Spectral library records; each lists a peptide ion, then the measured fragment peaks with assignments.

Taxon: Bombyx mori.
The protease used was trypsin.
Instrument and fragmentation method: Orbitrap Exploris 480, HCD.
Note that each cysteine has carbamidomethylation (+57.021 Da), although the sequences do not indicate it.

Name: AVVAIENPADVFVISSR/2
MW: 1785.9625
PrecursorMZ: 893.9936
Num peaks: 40
157.135 87 internal AI-CO
159.093 68
169.135 71
171.114 351 b2+
175.120 77 y1+
185.130 70 internal AI
197.130 57
225.161 83
242.151 55
243.135 49 internal IE
257.199 76
268.168 58
270.183 564 b3+
284.198 71 internal VAI
313.226 80 a4+
331.201 55
341.221 525 b4+
349.185 146 y3+
355.236 95
388.222 121
454.306 89 b5+
462.270 106 y4+
484.280 51
519.263 67
561.340 65 y5+
583.352 47 b6+
632.349 45
708.410 135 y6+
807.478 221 y7+
922.504 95 y8+
932.537 48
993.544 84 y9+
1090.597 999 y10+
1204.641 474 y11+
1315.675 80 y12-H2O+
1333.685 568 y12+
1344.653 61
1377.665 44
1446.769 211 y13+
1517.809 159 y14+
Probability correct: 0.99

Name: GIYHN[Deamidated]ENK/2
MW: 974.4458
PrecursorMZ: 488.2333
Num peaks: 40
110.072 152 immonium H
120.082 89
129.103 210 y1-H2O+
130.087 59 y1-NH3+
136.077 186 immonium Y
143.119 230 a2+
147.114 95 y1+
156.078 27
158.094 27
166.087 999
171.114 25 b2+
175.120 119
191.119 110
201.124 28
210.027 23
219.115 21
226.121 42
230.078 43
237.125 931
243.136 29
244.131 26 y2-NH3+
246.183 50
253.094 21
261.157 63 y2+
273.137 27
301.131 69
303.180 25
321.649 37 y5++
382.139 24 internal HN[Deamidated]E
390.200 23 y3+
403.178 34 y6++
419.001 24
430.737 25
470.299 21
472.221 29
505.232 150 y4+
595.322 39
634.281 51
642.291 63 y5+
805.354 49 y6+
Probability correct: 0.98